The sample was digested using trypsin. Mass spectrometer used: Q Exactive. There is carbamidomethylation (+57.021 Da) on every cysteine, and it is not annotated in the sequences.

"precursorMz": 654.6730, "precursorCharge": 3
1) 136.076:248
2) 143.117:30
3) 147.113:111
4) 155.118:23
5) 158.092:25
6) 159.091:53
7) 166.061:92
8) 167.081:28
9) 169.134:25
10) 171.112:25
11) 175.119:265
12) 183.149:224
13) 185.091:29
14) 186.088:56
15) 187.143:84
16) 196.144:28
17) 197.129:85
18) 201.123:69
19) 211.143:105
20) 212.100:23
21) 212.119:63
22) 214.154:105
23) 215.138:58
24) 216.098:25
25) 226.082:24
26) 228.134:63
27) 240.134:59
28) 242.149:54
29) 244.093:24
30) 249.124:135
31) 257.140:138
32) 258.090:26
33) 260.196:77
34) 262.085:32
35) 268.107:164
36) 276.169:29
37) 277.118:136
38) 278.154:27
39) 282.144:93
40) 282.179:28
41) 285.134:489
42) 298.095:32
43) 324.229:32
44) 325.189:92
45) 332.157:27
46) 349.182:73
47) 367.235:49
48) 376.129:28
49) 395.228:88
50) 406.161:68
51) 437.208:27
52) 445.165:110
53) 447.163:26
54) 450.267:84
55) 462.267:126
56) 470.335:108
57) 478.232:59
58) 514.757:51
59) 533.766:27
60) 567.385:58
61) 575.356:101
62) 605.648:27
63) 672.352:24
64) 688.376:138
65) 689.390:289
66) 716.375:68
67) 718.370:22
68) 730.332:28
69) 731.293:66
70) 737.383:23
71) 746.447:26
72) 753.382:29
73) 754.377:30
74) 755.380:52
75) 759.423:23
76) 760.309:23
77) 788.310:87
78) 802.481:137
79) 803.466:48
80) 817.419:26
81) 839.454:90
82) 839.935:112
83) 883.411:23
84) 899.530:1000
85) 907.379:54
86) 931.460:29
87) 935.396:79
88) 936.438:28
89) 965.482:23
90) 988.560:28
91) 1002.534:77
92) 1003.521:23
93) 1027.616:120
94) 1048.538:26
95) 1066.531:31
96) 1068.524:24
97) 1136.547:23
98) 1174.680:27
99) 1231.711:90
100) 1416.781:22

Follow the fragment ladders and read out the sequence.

The precursor sits at m/z 654.6730 with charge 3+, so the neutral mass is 1960.997 Da.

In the y series, reading runs from the C-terminus and begins at water plus a proton (19.018):
y1 175.119: +156.101 = R
y3 349.182: +174.063 = a mass that would fit S + S
y4 462.267: +113.085 = L/I
y5 575.356: +113.089 = L/I
y6 689.390: +114.034 = N
y7 802.481: +113.091 = L/I
y8 899.530: +97.049 = P
y9 1027.616: +128.086 = K
y10 1174.680: +147.064 = F
y11 1231.711: +57.031 = G
y13 1416.781: +185.070 = a gap, perhaps A + N, or G + Q
Between the last y ion and the whole peptide (MH+): 545.22 = a gap of unknown composition

The b ions, taken from the N-terminus, build up from a proton (1.007):
b2 285.134: +284.127 = a gap, perhaps F + H
b3 445.165: +160.031 = C(+57.02)
b? 731.293: +286.128 = a gap of unknown composition
b? 788.310: +57.017 = G
b? 935.396: +147.086 = F

Between the cleavages of b 445.165 and y 1416.781, by the precursor mass: 101.07 = T

These singly charged ions give only part of the sequence: [284.127]CT[185.070]GFKPLNLL[174.063]R. Mass does not tell L from I, so L stands for either.

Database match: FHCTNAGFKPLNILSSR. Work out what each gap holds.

The gap of 284.127 is FH, calculated 284.127.
The gap of 185.070 is NA, calculated 185.080.
The gap of 174.063 is SS, calculated 174.064.
Peptide mass: 1960.994 Da (calculated).

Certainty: high, 99%
Assignments: [(158.092, "y1-NH3"), (175.119, "y1"), (183.149, "int. PL-CO"), (186.088, "int. NA"), (201.123, "int. LS"), (211.143, "int. PL"), (216.098, "int. TN"), (228.134, "int. LN"), (257.140, "a2"), (262.085, "int. CT"), (276.169, "int. FK"), (285.134, "b2"), (298.095, "int. HC"), (325.189, "int. PLN"), (332.157, "y3-NH3"), (349.182, "y3"), (376.129, "int. CTN"), (445.165, "b3"), (447.163, "int. CTNA"), (450.267, "y8(2+)"), (462.267, "y4"), (575.356, "y5"), (605.648, "y16(3+)"), (689.390, "y6"), (731.293, "b6"), (759.423, "y14(2+)"), (788.310, "b7"), (802.481, "y7"), (839.454, "y15(2+)"), (899.530, "y8"), (935.396, "b8"), (1027.616, "y9"), (1174.680, "y10"), (1231.711, "y11"), (1416.781, "y13")]